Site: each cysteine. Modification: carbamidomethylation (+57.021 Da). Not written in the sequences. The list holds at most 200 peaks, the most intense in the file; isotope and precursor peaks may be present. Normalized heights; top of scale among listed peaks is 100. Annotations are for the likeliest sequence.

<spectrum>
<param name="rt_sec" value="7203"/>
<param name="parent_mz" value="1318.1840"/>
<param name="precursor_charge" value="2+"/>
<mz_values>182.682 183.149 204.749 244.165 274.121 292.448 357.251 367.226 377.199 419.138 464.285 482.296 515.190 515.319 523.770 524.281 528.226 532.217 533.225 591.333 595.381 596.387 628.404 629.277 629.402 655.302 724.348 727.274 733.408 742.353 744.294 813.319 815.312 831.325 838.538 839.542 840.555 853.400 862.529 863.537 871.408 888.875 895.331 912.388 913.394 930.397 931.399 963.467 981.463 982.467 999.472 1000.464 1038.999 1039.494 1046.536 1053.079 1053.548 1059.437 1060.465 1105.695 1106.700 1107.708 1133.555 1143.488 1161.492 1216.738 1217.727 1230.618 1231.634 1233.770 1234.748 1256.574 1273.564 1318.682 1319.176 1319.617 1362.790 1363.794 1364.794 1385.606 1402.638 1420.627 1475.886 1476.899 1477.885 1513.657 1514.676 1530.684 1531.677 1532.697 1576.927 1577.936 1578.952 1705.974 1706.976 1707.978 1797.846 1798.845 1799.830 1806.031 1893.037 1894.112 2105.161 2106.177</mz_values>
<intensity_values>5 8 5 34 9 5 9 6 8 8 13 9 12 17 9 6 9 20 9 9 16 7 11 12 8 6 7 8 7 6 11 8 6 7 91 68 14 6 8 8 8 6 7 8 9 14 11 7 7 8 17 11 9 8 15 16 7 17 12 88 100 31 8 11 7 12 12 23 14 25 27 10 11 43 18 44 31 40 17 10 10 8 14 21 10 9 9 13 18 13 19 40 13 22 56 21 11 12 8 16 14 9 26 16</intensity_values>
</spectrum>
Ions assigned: y2+ at 244.17, b2+ at 274.12, y3+ at 357.25, int PILSA at 482.30, b5-NH3+ at 515.19, y5+ at 515.32, int PDSVE at 528.23, b5+ at 532.22, b5+ iso1 at 533.23, int PILSAL at 595.38, int PILSAL iso1 at 596.39, y6+ at 628.40, b6+ at 629.28, y6+ iso1 at 629.40, b7-NH3+ at 727.27, b7+ at 744.29, b8-H2O+ at 813.32, b8+ at 831.33, y8+ at 838.54, y8+ iso1 at 839.54, b9-H2O+ at 912.39, b9-H2O+ iso1 at 913.39, b9+ at 930.40, b9+ iso1 at 931.40, b10+ at 1059.44, y11+ at 1105.70, y11+ iso1 at 1106.70, y11+ iso2 at 1107.71, y12-NH3+ at 1216.74, y12+ at 1233.77, b12+ at 1273.56, y13+ at 1362.79, y13+ iso1 at 1363.79, y13+ iso2 at 1364.79, b13-NH3+ at 1385.61, b13+ at 1402.64, y14+ at 1475.89, y14+ iso1 at 1476.90, b14-NH3+ at 1513.66, b14+ at 1530.68, b14+ iso1 at 1531.68, y15+ at 1576.93, y16+ at 1705.97, b17+ at 1797.85, b17+ iso1 at 1798.85
Rank 1: LCSGNPDSVETLEQPAVPILSALPK
Estimated confidence: 99%
Other candidates: none
Mods: only the fixed ones; Calculated monoisotopic mass: 2634.3575 Da; Precursor error: -1.5 ppm; Share of listed intensity explained: 55%; Cleavages seen: 16 of 24; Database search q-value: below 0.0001; Measured neutral mass: 2634.353 Da; Residues whose order the peaks leave open: L1-C2, S3-N5, P15-V17, P18-I19, S21-A22, P24-K25

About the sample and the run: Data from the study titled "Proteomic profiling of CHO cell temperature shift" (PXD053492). Species: Cricetulus griseus. Sample details: strain: CHO-K1 (monoclonal antibody producing); material: cells; medium: SFM-II; treatment: 37 °C (no shift). Digestion protease: trypsin. Spectra from Orbitrap Eclipse, fragmentation method HCD.